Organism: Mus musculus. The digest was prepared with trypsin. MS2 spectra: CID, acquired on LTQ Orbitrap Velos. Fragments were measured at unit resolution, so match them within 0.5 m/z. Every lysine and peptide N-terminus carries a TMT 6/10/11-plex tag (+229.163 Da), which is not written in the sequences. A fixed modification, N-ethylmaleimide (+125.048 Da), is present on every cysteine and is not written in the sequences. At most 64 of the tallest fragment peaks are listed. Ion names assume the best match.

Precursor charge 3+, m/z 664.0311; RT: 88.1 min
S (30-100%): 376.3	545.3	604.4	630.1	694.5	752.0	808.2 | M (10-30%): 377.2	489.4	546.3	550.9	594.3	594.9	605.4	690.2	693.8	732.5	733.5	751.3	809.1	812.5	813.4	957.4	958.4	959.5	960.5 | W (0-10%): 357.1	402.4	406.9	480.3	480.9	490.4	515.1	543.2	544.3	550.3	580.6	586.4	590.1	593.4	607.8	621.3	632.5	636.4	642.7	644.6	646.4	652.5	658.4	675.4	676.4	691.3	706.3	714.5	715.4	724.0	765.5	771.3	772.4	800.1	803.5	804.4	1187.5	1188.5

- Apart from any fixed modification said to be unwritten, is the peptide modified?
  No, none.

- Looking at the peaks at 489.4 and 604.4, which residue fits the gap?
  Peak-to-peak difference 115.0; matches aspartate (D), residue mass 115.0.

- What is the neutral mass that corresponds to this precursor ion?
  It comes to 1989.071 Da, via (m/z − 1.00728) × 3.

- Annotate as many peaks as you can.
    376.3 y1
  377.2 y1 M+1
  480.3 b7^2
  489.4 y2
  490.4 y2 M+1
  545.3 b3
  546.3 b3 M+1
  586.4 y3-H2O
  594.3 b8^2
  604.4 y3
  605.4 y3 M+1
  630.1 b9^2
  646.4 y9^2
  675.4 y4
  676.4 y4 M+1
  693.8 b11^2
  732.5 y5
  733.5 y5 M+1
  751.3 b12^2
  803.5 y6
  808.2 b13^2
  812.5 b6
  959.5 b7
  960.5 b7 M+1
  1187.5 b8
  1188.5 b8 M+1

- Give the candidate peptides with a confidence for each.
  SEVPGIFCAGADLK
Match confidence: secure, 99%

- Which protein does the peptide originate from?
  Methylglutaconyl-CoA hydratase, mitochondrial (Auh, Q9JLZ3), residues 106 to 119.

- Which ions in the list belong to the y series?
  y1, y2, y3, y4, y5, y6 and y9.

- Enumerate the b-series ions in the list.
  b3, b6, b7, b8, b9, b11, b12 and b13.